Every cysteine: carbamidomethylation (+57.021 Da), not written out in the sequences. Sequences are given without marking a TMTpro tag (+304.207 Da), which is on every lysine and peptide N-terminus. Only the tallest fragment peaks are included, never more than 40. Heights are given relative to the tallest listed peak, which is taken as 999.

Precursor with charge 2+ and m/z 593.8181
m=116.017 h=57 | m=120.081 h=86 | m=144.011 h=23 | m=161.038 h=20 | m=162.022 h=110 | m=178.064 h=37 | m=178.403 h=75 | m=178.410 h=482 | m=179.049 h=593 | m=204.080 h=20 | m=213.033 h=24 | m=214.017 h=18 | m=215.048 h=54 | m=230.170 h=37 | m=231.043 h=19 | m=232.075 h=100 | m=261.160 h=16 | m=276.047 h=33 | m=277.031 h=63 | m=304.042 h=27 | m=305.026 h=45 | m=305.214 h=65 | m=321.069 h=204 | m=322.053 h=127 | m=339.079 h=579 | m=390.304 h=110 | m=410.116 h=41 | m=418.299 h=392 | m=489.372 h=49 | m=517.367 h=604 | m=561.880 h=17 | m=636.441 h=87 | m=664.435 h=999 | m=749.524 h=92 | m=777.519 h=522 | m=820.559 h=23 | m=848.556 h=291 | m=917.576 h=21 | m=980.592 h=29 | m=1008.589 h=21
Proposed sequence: LVFLACC (0.99)
PTMs: only the fixed ones
Chemical formula: C47[13C]7H88N10[15N]2O13S2
Calculated mass: 1185.6211 Da
Precursor mass error: +0.5 ppm
Backbone bonds with an ion: 6 of 6
Protein's organism: Homo sapiens
Neutral mass: 1185.622 Da
Order not shown by the fragments: none
Identified fragments: 664.435 -> b3, 517.367 -> b2, 179.049 -> y1, 339.079 -> y2, 777.519 -> b4, 418.299 -> b1, 848.556 -> b5, 321.069 -> y2-H2O, 390.304 -> a1, 232.075 -> int. AC, 749.524 -> a4, 636.441 -> a3, 120.081 -> Imm-F, 305.214 -> cleaved tag, 489.372 -> a2, 410.116 -> y3, 980.592 -> a6, 820.559 -> a5, 1008.589 -> b6, 204.080 -> int. AC-CO, 161.038 -> y1-H2O, 261.160 -> int. FL

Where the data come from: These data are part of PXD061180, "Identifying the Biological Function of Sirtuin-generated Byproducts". The sample originates from Homo sapiens. The peptides result from digestion with trypsin. MS/MS on Orbitrap Fusion Lumos, fragmentation by HCD.